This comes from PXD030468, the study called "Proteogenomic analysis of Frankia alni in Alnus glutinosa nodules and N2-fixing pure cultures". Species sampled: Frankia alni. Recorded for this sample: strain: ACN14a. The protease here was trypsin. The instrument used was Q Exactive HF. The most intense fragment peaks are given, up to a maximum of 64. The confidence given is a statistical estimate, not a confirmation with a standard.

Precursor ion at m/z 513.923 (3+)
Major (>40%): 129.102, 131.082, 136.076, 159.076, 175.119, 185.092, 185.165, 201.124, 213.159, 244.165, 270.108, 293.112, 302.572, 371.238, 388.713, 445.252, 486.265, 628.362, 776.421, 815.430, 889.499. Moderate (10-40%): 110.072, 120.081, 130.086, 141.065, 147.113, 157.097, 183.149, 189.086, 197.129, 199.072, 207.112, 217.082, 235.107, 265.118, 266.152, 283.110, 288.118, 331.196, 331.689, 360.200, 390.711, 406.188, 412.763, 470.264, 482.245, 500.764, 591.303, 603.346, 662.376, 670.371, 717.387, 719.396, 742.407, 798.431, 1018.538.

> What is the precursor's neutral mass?
The value is 1538.747 Da, the product of (m/z − 1.00728) and 3.

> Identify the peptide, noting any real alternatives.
{"ASEAYELGGPGHPVR": "99%"}

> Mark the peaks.
110.072 (immonium H), 131.082 (a2), 136.076 (immonium Y), 141.065 (b2-H2O), 159.076 (b2), 175.119 (y1), 189.086 (internal SE-CO), 197.129 (internal PV), 199.072 (internal SE-H2O), 207.112 (internal AY-CO), 217.082 (internal SE), 235.107 (internal AY), 265.118 (internal YE-CO), 270.108 (b3-H2O), 288.118 (b3), 293.112 (internal YE), 331.689 (y6++), 360.200 (y7++), 371.238 (y3), 388.713 (y8++), 445.252 (y9++), 500.764 (y10-H2O++), 591.303 (y11++), 662.376 (y6), 719.396 (y7), 776.421 (y8), 889.499 (y9), 1018.538 (y10)

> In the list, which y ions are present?
y1, y3, y6, y7, y8, y9, y10 and y11.